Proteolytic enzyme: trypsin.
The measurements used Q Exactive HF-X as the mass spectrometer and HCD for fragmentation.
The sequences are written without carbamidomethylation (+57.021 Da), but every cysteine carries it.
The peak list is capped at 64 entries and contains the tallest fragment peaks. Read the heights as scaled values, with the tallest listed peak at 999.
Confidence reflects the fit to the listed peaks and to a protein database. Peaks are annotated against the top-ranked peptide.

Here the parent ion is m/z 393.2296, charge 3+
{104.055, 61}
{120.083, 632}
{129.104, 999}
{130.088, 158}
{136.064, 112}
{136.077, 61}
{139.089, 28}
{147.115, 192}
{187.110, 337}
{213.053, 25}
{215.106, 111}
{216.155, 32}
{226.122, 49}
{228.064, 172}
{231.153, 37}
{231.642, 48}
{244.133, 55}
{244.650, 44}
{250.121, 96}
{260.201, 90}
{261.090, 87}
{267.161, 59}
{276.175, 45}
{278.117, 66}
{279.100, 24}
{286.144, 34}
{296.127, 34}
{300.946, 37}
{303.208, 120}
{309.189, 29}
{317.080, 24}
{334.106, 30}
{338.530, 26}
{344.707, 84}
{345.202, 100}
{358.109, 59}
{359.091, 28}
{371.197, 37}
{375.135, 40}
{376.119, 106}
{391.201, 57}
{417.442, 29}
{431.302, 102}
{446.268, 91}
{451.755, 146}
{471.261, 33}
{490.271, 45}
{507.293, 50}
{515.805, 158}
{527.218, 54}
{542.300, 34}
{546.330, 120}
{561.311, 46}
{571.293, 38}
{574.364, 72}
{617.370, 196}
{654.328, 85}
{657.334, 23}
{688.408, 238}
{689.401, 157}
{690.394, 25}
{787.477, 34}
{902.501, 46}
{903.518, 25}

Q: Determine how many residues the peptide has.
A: Length: 11 residues.

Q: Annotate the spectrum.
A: {"147.115": "y1", "303.208": "y3", "431.302": "y4", "216.155": "y4^2+", "546.330": "y5", "617.370": "y6", "309.189": "y6^2+", "688.408": "y7", "344.707": "y7^2+", "787.477": "y8", "902.501": "y9", "451.755": "y9^2+", "515.805": "y10^2+", "276.175": "b2", "391.201": "b3", "490.271": "b4", "561.311": "b5", "129.104": "y1-H2O", "130.088": "y1-NH3", "507.293": "y10-NH3^2+", "187.110": "int DV-CO", "215.106": "int DV", "244.133": "int KD", "286.144": "int DVA", "120.083": "imm(F)"}

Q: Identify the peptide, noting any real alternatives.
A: FKDVAADKGVK
Est. probability: 99%

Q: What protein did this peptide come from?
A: Dihydrolipoamide acetyltransferase component of pyruvate dehydrogenase complex (RAK27_16750, A0AAW9K7Y3, Carnobacterium maltaromaticum), residues 355 to 365.